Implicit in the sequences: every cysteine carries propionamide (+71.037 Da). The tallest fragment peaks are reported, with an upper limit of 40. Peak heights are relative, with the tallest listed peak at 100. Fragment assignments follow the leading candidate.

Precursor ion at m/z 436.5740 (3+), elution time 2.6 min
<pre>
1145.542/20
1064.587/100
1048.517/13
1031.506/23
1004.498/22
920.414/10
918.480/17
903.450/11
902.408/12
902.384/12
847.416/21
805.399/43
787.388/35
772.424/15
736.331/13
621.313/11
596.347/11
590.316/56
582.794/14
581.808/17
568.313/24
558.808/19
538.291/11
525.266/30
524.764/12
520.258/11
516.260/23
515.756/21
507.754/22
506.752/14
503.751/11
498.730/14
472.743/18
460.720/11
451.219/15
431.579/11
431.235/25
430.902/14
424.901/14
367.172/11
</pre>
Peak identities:
- y9, 1064.587
- y10++, 590.316
- b9, 1048.517
- b9++, 524.764
- b4-NH3, 520.258
- b7-NH3, 847.416
- b9-NH3, 1031.506
- b9-H2O++, 515.756
- p-NH3+++, 430.902
- b9-H2O++ M+1, 516.260
What it could be:
1) KDHRPETPSIK (0.85)
2) anything else (0.15)
Modified residues: none; Mass error: +0.6 ppm; Cleavages seen: 3 of 10; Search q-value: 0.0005; Protein match: PH and SEC7 domain-containing protein 3 (PSD3, Q9NYI0); Species: Homo sapiens; Precursor neutral mass: 1306.700 Da; Stretches of unproven order: H3-S9, I10-K11

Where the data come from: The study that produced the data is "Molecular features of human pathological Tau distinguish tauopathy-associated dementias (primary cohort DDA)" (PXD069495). This one is from Homo sapiens. The peptides come from proteins digested with trypsin. Spectra from timsTOF Pro.